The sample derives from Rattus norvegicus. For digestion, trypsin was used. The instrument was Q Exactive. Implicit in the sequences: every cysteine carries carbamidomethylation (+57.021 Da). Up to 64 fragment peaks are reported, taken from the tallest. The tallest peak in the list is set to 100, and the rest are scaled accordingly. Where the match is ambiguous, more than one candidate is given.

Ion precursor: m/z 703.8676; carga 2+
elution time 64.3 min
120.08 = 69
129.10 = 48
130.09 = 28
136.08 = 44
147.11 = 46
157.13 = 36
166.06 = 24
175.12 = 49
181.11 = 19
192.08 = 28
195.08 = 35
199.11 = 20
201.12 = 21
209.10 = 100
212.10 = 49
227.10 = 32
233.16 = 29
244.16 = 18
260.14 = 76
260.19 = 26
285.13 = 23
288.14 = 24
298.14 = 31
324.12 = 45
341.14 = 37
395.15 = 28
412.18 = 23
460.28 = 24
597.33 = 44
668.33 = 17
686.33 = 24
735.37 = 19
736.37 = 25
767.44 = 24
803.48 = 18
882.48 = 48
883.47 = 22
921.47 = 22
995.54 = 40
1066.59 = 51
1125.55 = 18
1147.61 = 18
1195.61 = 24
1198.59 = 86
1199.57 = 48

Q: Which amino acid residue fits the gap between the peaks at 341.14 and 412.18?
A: A gap of 71.04 fits alanine (A), residue mass 71.04.

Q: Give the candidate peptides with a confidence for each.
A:
#1 NPEALDAVHAELK - 0.99

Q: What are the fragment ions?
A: {"y1-H2O": 129.10, "y1-NH3": 130.09, "y1": 147.11, "b2-NH3": 195.08, "b2": 212.10, "y2": 260.19, "PEA internal": 298.14, "b3-NH3": 324.12, "b3": 341.14, "b4-NH3": 395.15, "b4": 412.18, "y4": 460.28, "y5": 597.33, "y7": 767.44, "y8": 882.48, "y9": 995.54, "y10": 1066.59, "y11": 1195.61}

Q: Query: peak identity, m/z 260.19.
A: The ion at m/z 260.19 is y2, corresponding to the last 2 residues (LK), charge 1+.